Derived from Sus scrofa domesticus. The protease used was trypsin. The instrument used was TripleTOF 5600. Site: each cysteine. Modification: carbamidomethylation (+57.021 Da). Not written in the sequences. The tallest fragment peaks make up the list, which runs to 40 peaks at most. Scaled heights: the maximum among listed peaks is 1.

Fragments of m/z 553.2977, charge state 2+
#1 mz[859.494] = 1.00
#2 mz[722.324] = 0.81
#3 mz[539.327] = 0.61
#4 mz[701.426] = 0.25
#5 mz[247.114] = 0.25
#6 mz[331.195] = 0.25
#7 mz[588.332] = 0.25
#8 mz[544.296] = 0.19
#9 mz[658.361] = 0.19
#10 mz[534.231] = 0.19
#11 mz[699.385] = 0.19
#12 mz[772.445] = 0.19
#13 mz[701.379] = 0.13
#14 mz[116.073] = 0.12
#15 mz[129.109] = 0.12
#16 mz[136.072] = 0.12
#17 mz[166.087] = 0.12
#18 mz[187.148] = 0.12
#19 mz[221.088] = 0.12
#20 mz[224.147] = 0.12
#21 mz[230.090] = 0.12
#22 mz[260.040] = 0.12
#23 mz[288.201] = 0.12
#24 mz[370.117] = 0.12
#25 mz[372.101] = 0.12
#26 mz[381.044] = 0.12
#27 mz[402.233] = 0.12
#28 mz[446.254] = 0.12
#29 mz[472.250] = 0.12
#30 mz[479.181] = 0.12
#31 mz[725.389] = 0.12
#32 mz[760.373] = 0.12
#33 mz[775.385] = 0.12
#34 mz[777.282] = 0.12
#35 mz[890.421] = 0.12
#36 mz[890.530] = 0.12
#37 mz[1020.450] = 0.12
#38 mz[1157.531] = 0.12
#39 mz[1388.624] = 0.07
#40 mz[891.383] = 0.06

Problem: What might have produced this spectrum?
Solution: VM(+15.99)SALSVAPSK - 99%

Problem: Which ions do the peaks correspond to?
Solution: [(331.195, "y3 +PSK"), (402.233, "y4 +A"), (588.332, "y6 +SV"), (701.426, "y7 +L"), (772.445, "y8 +A"), (859.494, "y9 +S"), (247.114, "b2 +VM(+15.99)"), (775.385, "b8"), (544.296, "p-H2O++")]

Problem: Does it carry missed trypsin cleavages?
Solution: No site was missed.